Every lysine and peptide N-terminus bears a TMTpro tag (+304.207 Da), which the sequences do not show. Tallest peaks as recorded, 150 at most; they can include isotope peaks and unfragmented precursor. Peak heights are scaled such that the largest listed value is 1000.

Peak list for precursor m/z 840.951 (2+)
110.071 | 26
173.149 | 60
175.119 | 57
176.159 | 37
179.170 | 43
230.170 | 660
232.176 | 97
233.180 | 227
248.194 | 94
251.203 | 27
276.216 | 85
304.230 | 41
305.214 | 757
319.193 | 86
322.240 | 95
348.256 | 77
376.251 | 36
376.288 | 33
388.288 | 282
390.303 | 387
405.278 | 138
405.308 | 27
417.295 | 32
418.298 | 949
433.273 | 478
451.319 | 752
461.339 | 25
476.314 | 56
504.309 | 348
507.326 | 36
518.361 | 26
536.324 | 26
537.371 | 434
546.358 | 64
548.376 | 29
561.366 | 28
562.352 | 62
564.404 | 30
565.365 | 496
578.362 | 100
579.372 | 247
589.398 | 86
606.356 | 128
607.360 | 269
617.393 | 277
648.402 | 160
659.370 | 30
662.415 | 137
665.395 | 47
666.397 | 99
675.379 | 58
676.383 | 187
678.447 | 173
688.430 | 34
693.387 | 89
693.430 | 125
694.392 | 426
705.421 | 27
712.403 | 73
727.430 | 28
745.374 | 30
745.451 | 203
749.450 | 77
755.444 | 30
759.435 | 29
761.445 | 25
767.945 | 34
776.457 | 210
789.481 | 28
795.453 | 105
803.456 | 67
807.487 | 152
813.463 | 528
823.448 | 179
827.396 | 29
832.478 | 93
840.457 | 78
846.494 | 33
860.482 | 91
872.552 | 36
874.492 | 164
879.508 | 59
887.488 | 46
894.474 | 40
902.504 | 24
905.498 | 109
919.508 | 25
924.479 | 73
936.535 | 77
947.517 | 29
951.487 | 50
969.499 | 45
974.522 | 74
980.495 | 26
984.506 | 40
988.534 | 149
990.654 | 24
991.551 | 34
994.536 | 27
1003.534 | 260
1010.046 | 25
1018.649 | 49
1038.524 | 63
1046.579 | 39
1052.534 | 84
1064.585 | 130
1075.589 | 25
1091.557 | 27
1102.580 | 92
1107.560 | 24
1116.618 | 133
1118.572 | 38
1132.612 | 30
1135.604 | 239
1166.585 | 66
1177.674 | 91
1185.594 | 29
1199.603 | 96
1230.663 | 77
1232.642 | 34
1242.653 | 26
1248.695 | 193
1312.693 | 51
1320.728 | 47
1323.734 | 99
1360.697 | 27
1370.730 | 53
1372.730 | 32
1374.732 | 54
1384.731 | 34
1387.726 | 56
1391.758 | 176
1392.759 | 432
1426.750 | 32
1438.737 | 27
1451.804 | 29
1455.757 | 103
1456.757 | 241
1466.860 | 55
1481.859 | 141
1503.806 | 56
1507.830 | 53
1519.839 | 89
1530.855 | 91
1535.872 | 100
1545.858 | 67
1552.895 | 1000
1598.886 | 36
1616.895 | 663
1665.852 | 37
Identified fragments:
305.214  whole tag
390.303  a1
418.298  b1
451.319  y1
537.371  a2
561.366  y2-H2O
562.352  y2-NH3
565.365  b2
579.372  y2
648.402  b3-CH4SO
676.383  y3-NH3
693.430  y3
694.392  b3-H2O
712.403  b3
776.457  y4-CH4SO
823.448  b4-H2O
905.498  y5-CH4SO
924.479  b5-CH4SO
951.487  y5-H2O
969.499  y5
1038.524  b6-CH4SO
1052.534  y6-CH4SO
1166.585  b7-CH4SO
1199.603  y7-CH4SO
Best match: LFM[Oxidation]EM[Oxidation]NQK
Chance of being right: 0.99
Modifications: oxidation on M3 and oxidation on M5
Chemical formula: C61[13C]14H123N13[15N]4O21S2
Theoretical neutral mass: 1679.8872 Da
Order not fixed by the main ion series: E4-M5

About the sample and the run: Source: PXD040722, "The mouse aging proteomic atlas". Derived from Mus musculus. Experimental condition: strain: C57BL/6J; genotype: wild type; mixed in run: ages 6, 15, 24 and 30 months. The peptides come from proteins digested with trypsin. The data come from Orbitrap Fusion Lumos.